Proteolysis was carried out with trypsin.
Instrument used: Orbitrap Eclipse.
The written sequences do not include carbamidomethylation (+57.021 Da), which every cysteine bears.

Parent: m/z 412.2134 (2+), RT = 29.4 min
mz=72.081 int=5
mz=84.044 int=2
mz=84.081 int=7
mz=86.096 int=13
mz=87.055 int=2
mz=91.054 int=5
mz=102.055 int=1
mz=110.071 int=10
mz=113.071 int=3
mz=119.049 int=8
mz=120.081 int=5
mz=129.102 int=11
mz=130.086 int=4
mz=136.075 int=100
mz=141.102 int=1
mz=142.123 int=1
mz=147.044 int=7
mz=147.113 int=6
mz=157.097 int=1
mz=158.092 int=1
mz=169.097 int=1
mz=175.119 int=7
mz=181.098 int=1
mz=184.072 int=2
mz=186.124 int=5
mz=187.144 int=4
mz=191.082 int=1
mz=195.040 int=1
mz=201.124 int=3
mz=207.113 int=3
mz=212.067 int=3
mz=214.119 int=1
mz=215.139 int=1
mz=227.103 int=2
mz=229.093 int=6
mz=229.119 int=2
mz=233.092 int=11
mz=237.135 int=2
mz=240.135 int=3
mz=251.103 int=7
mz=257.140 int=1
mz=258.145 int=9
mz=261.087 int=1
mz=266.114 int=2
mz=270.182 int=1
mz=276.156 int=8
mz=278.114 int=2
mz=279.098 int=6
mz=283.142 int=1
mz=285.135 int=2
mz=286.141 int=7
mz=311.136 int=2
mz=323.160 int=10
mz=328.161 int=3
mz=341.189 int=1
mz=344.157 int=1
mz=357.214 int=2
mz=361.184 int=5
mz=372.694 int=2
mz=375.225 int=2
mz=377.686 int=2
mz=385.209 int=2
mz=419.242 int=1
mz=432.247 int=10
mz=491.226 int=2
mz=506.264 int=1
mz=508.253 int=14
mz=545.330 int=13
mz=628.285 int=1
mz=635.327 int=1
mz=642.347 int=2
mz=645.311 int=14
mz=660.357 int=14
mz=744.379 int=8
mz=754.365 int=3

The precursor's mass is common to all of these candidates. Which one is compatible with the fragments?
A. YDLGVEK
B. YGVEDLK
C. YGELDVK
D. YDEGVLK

Answer: A
Matching b and y ions: 7 for A, 3 for B, 2 for C and 4 for D.

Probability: 0.99
Labelled peaks: 147.113 is y1 | 276.156 is y2 | 375.225 is y3 | 432.247 is y4 | 545.330 is y5 | 660.357 is y6 | 279.098 is b2 | 129.102 is y1-H2O | 130.086 is y1-NH3 | 258.145 is y2-H2O | 357.214 is y3-H2O | 642.347 is y6-H2O | 261.087 is b2-H2O | 251.103 is a2 | 157.097 is internal-GV | 201.124 is internal-DL-CO | 229.119 is internal-DL | 270.182 is internal-LGV | 286.141 is internal-DLG | 385.209 is internal-DLGV | 72.081 is V immonium | 84.044 is E-H2O immonium | 84.081 is K-NH3 immonium | 86.096 is L/I immonium | 102.055 is E immonium | 136.075 is Y immonium